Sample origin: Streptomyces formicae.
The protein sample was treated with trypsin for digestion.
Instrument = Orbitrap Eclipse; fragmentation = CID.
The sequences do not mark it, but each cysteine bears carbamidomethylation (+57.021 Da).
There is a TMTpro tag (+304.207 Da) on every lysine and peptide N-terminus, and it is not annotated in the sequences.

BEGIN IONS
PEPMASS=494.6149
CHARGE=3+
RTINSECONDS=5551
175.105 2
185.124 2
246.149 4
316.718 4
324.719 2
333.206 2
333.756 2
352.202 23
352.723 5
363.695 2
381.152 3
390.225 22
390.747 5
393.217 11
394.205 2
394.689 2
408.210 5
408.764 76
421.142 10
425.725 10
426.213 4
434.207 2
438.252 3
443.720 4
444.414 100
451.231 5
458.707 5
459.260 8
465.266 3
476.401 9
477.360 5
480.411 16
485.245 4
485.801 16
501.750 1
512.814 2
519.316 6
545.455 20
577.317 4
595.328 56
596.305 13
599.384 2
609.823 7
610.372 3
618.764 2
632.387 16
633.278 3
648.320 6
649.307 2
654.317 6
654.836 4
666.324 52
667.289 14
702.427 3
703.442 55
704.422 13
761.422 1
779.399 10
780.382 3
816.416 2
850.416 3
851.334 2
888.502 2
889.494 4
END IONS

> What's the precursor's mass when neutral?
1480.823 Da, i.e. (m/z − 1.00728) × 3.

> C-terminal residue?
The residue is arginine (R).

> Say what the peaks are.
246.149 y2 +AR; 393.217 y3 +F; 666.324 y6 +ADS; 779.399 y7 +I; 850.416 y8 +A; 425.725 y8++; 519.316 b2 +DV; 632.387 b3 +L; 703.442 b4 +A; 648.320 y6-H2O; 649.307 y6-NH3; 761.422 y7-H2O

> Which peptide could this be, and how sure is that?
* DVLAIADSFAR (0.99)

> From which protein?
Putative fatty acid-CoA ligase (KY5_6124c, A0A291QHR3), residues 224 to 234.

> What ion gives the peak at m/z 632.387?
It is b3 at m/z 632.387: the first 3 residues (DVL), charge 1+.

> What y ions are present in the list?
y2, y3, y6, y7 and y8.